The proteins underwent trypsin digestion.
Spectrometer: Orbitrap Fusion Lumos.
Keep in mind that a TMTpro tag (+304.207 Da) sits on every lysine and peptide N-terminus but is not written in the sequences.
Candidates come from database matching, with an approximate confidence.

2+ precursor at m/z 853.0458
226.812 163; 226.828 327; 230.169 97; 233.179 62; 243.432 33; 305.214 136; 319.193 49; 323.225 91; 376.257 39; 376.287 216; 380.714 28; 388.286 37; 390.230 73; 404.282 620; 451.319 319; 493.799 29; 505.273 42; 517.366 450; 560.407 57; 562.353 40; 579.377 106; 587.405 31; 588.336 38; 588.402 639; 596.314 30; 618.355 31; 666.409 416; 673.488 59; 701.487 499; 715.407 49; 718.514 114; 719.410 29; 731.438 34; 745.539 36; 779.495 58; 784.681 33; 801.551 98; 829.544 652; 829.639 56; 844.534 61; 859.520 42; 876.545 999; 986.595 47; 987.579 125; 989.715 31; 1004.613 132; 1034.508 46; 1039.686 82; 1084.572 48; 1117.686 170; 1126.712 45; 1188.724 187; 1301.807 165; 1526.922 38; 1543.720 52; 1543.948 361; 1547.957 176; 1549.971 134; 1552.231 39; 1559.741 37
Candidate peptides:
1. VIALQPISQK | 99%
Calculated mass: 1704.0795 Da | Mass error: -1.4 ppm | Backbone bonds with an ion: 9 of 9 | Precursor neutral mass: 1704.077 Da | Order not fixed by the main ion series: none
Matched peaks: 305.214 = tag ion; 376.287 = a1; 404.282 = b1; 451.319 = y1; 493.799 = y6-H2O++; 517.366 = b2; 560.407 = a3; 562.353 = y2-NH3; 579.377 = y2; 588.402 = b3; 666.409 = y3; 673.488 = a4; 701.487 = b4; 779.495 = y4; 801.551 = a5; 829.544 = b5; 844.534 = precursor-NH3++; 859.520 = y5-NH3; 876.545 = y5; 986.595 = y6-H2O; 987.579 = y6-NH3; 1004.613 = y6; 1039.686 = b7; 1117.686 = y7; 1126.712 = b8; 1188.724 = y8; 1301.807 = y9